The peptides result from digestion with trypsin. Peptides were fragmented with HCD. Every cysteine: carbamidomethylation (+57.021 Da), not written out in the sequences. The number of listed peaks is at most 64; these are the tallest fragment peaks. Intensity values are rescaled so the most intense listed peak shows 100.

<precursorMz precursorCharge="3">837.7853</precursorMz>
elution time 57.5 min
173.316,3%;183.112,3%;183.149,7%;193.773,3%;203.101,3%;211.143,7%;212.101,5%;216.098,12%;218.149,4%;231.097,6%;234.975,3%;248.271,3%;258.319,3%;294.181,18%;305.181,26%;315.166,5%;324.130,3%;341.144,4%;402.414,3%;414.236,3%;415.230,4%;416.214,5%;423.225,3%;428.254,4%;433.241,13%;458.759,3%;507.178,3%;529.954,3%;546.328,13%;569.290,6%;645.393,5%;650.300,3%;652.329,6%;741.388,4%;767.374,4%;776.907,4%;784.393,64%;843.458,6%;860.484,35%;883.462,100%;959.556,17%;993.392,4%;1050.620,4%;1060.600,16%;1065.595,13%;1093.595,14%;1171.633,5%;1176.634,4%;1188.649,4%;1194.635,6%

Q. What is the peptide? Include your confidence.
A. [Carbamyl]-VALRGEDVPLTEQTVSQVLQSAK, probability 0.99

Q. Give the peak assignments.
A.
y2+ 218.149
y3+ 305.181
y4+ 433.241
y5+ 546.328
y6+ 645.393
y8+ 860.484
y9+ 959.556
y10+ 1060.600
y11+ 1188.649
b7+ 784.393
b8+ 883.462
b10+ 1093.595
b11+ 1194.635
b14++ 776.907
y4-H2O+ 415.230
y4-NH3+ 416.214
y8-NH3+ 843.458
y11-NH3+ 1171.633
b7-NH3+ 767.374
b11-H2O+ 1176.634
int PL-CO 183.149
int TE-CO 203.101
int PL 211.143
int SQ 216.098
int TE 231.097
int VSQ 315.166
int VSQV 414.236
int PLTEQ 569.290